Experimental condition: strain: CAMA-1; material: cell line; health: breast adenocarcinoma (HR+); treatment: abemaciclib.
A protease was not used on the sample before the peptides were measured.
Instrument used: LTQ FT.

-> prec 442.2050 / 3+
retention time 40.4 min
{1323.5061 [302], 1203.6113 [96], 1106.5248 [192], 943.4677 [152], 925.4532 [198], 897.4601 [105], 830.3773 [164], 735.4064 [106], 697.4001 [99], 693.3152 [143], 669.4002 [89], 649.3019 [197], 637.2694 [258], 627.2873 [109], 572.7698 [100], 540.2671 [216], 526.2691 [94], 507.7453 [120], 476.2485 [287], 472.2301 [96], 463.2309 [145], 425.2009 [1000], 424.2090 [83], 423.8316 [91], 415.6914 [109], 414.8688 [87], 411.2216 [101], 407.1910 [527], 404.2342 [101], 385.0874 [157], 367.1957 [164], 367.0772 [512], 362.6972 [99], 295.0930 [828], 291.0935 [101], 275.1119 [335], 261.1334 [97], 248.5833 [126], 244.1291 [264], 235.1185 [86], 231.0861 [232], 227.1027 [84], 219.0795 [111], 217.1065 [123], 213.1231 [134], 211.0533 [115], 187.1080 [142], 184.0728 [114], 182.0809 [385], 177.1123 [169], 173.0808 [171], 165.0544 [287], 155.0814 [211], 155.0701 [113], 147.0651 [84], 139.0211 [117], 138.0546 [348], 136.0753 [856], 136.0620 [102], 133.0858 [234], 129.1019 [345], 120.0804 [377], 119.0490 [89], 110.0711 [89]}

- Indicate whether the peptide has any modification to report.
  Yes, the peptide carries oxidation on M2.

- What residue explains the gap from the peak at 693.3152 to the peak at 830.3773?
  Gap of 137.0621 observed, consistent with residue mass 137.0589 for histidine (H).

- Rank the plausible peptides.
  AM[+15.9949]YLHRPEEY
How sure: 99%

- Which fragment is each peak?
  - H immonium, 110.0711
- Y immonium, 136.0753
- b2-CH4SO, 155.0814
- y1, 182.0809
- b2, 219.0795
- y6++, 415.6914
- y7-H2O++, 463.2309
- y7++, 472.2301
- b8++, 507.7453
- y9++, 627.2873
- y5, 693.3152
- y6, 830.3773
- y7-H2O, 925.4532
- y7, 943.4677
- y8, 1106.5248

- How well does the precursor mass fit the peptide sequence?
  The error is +1.1 ppm, given a calculated m/z of 442.2045.

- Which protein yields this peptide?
  Ubiquitin-conjugating enzyme E2 H (UBE2H, P62256), residues 128 to 137.

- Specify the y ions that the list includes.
  y1, y5, y6, y7, y8 and y9.

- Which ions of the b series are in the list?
  b2 and b8.